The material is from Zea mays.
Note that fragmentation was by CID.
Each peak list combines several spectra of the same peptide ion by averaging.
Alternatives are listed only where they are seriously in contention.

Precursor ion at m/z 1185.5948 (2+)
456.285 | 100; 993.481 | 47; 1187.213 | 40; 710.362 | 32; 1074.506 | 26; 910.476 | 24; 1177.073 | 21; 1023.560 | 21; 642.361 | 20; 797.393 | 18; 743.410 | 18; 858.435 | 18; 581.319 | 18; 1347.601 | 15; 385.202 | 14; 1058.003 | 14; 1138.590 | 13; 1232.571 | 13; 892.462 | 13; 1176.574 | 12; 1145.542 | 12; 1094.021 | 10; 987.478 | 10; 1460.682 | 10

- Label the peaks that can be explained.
  456.285 (y4) | 642.361 (y5) | 743.410 (y6) | 858.435 (y7) | 987.478 (y8) | 1074.506 (y9) | 1145.542 (y10) | 1232.571 (y11) | 1347.601 (y12) | 1460.682 (y13) | 993.481 (y18²⁺) | 1058.003 (y19²⁺) | 385.202 (b4) | 581.319 (b6) | 710.362 (b7) | 797.393 (b8) | 910.476 (b9) | 1023.560 (b10) | 1138.590 (b11) | 892.462 (b9-H2O) | 1176.574 (parent-H2O²⁺) | 1177.073 (parent-NH3²⁺)

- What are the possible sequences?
  ALAEPVESLLDSASEDTWPAIR (0.99)

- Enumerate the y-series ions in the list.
  y4, y5, y6, y7, y8, y9, y10, y11, y12, y13, y18 and y19.